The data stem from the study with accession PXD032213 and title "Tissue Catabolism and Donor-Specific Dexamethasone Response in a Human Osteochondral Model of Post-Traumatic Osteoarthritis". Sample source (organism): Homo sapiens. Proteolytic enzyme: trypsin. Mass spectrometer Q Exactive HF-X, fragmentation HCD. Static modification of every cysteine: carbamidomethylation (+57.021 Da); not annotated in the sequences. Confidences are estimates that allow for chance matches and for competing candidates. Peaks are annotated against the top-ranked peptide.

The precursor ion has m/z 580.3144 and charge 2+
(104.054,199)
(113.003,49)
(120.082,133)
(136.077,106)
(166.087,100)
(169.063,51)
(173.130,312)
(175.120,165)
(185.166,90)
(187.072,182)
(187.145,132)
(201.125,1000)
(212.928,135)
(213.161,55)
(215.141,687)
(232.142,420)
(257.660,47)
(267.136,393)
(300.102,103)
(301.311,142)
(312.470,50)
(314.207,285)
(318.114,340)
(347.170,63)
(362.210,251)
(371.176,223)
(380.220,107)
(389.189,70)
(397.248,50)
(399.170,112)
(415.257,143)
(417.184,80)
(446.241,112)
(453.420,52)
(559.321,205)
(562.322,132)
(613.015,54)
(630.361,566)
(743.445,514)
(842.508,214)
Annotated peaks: {"y1 +R": 175.120, "y2 +G": 232.142, "y3 +D": 347.170, "y4 +V": 446.241, "y5 +L": 559.321, "y6 +A": 630.361, "y7 +I": 743.445, "y8 +V": 842.508, "b2 +EG": 187.072, "b3 +M": 318.114, "b4 +V": 417.184, "b2-18": 169.063, "b3-18": 300.102, "b4-18": 399.170, "a4": 389.189, "int(VI-28)": 185.166, "int(VI)": 213.161, "imm(M)": 104.054}
Suggested sequence: EGMVIALVDGR
Certainty: 0.99
Molecular formula: C49H86N14O16S
Theoretical neutral mass: 1158.6067 Da
Mass error: +6.5 ppm
Share of listed intensity explained: 44%
Bond coverage: 9 of 10
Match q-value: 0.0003
Residues whose order the peaks leave open: E1-G2